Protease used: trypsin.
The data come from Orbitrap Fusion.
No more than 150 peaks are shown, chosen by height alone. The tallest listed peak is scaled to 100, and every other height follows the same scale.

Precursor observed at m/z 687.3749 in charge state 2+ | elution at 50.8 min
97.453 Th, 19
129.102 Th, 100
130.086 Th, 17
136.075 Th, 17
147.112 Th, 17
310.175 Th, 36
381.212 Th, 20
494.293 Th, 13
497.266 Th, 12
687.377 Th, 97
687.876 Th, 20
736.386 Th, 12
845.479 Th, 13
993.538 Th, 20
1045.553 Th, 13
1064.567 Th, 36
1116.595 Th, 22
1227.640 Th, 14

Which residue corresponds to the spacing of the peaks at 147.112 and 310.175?
The difference is 163.063, which corresponds to tyrosine (Y), residue mass 163.063.

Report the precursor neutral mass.
1372.735 Da, found by subtracting 1.00728 from the m/z and multiplying the difference by 2.

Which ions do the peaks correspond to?
y1 = 147.112; y2 = 310.175; y3 = 381.212; y4 = 494.293; y7 = 845.479; y9 = 1045.553; y10 = 1116.595; b9 = 993.538; b9^2 = 497.266; b10 = 1064.567; b11 = 1227.640; y1-18 = 129.102; y1-17 = 130.086; Y immonium = 136.075

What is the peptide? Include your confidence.
KEAAEHTLLAYK [confident]

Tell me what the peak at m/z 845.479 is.
That's y7 at m/z 845.479, in other words the last 7 residues (HTLLAYK), charge 1+.

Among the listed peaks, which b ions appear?
b9, b10 and b11.

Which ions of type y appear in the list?
y1, y2, y3, y4, y7, y9 and y10.

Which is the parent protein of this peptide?
14-3-3-like protein (P52908), residues 145 to 156.